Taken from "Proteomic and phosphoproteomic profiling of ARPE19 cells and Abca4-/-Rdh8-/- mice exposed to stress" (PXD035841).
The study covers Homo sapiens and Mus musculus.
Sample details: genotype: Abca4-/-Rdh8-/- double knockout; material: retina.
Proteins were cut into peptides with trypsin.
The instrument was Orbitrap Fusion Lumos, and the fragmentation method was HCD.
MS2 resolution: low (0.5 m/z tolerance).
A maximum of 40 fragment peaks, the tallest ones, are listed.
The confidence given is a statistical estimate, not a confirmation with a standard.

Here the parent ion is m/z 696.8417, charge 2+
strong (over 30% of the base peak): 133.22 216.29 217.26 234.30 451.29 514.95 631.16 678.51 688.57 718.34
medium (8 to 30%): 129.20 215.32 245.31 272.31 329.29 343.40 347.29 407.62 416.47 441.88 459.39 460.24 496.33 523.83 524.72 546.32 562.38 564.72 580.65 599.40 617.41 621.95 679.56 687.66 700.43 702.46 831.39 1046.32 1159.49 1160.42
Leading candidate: KAC[Carbamidomethyl]ADATLSQITN
Confidence: 0.99
Mods: carbamidomethylation on C3 | Chemical formula: C56H97N17O22S | Error: -1.9 ppm | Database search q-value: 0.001 | Observed mass: 1391.669 Da | Cleavage: one end was not made by the enzyme
Matched peaks:
m/z 133.22: y1
m/z 234.30: y2
m/z 329.29: y3-H2O
m/z 347.29: y3
m/z 416.47: b8 2+
m/z 523.83: b10 2+
m/z 546.32: b5
m/z 562.38: y5
m/z 599.40: b6-H2O
m/z 617.41: b6
m/z 631.16: b12 2+
m/z 700.43: b7-H2O
m/z 718.34: b7
m/z 831.39: b8